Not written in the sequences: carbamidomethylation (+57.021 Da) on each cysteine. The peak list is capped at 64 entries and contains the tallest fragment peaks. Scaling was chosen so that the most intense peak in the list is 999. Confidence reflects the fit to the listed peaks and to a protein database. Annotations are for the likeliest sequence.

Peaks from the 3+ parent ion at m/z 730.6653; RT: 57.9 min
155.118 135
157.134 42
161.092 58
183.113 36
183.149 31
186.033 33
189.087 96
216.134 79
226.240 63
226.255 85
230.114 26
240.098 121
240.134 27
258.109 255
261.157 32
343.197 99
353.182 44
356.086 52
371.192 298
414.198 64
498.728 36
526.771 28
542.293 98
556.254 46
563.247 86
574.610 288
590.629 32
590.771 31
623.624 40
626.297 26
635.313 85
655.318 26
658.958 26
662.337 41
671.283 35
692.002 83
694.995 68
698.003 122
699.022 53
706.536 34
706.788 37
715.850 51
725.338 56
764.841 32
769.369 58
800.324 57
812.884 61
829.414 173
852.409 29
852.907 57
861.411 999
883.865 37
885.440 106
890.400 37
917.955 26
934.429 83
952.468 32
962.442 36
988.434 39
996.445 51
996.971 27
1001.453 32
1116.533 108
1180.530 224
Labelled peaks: 556.254: y(4); 671.283: y(5) +D; 800.324: y(6) +E; 996.445: y(8) +PV; 498.728: y(8)²⁺; 1180.530: y(10) +PS; 590.771: y(10)²⁺; 769.369: y(13)²⁺ +TQK; 812.884: y(14)²⁺ +S; 861.411: y(15)²⁺ +P; 917.955: y(16)²⁺ +I; 1001.453: y(17)²⁺ +S[+79.9663]; 189.087: b(2) +TS; 356.086: b(3) +S[+79.9663]; 1116.533: y(10)-CH4SO; 829.414: y(15)-CH4SO²⁺; 852.409: y(15)-H2O²⁺; 952.468: y(17)-H3PO4²⁺; 258.109: b(3)-H3PO4; 371.192: b(4)-H3PO4; 161.092: a(2); 698.003: precursor-H3PO4³⁺; 230.114: int(TQ); 414.198: int(PSTQ); 542.293: int(PSTQK); 852.907: y(15)-H2O²⁺ M+1
Candidate sequences:
1. TSS[+79.9663]IPSTQKPSPVEDSFM[+15.9949]R, very high
Molecular formula: C89H145N24O36PS
Error: +1.3 ppm
Measured neutral mass: 2188.974 Da

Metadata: Species sampled: Arabidopsis thaliana. Recorded for this sample: strain: Col-0; genotype: wild type; material: root; treatment: abscisic acid (ABA); dose: 50 µM; time: 0 min; extract: phosphopeptide enrichment (HAMMOC). Protease for the digest: trypsin. MS2 spectra: HCD, acquired on Q Exactive.